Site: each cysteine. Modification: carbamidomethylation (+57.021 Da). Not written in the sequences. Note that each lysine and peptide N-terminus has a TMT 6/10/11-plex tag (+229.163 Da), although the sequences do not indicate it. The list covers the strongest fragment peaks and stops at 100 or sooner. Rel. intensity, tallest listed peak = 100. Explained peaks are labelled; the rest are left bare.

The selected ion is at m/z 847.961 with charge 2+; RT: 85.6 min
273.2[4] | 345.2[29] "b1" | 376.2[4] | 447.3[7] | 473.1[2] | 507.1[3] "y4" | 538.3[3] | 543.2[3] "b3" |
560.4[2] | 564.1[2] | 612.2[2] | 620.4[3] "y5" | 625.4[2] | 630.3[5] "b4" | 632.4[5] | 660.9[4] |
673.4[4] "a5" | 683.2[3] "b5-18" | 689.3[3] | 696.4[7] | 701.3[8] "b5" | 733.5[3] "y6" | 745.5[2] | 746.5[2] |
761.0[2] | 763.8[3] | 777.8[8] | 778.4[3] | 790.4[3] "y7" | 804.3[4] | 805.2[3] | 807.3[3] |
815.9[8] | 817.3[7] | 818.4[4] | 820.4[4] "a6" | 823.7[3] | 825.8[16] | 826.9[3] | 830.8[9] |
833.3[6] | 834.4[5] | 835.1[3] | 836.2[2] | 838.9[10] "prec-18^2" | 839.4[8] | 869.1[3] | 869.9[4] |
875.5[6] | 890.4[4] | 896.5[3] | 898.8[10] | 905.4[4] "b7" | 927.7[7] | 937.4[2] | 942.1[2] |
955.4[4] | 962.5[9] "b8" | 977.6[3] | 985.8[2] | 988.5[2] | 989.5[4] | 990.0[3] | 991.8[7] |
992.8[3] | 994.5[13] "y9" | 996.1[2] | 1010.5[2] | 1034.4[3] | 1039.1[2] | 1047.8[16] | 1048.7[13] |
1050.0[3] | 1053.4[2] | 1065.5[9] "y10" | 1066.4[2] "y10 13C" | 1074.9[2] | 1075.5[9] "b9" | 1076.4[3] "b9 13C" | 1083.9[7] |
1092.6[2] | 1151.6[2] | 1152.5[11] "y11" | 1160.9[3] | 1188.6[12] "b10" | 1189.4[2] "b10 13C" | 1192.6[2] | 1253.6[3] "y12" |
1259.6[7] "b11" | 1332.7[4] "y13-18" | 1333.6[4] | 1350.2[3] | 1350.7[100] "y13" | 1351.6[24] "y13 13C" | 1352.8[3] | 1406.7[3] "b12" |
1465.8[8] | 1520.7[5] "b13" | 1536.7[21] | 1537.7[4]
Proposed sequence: DPTSAFGGIIAFNR
Chance of being right: 0.99
Share of listed intensity explained: 48%
Bonds covered: 12 of 13
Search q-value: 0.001
Measured neutral mass: 1693.907 Da

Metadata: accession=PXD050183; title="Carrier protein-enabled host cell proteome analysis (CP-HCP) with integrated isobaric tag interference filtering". Sample origin: Escherichia coli. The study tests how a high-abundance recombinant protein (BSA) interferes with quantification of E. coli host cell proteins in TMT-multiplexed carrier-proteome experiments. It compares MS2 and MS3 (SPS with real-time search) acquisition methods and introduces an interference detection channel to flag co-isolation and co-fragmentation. Sample details: strain: DH5-alpha; material: cell lysate digest; medium: LB broth. Protein digestion was performed with trypsin. Fragment spectra were generated by CID and measured on Orbitrap Fusion. Fragment m/z values are accurate only to about 0.5.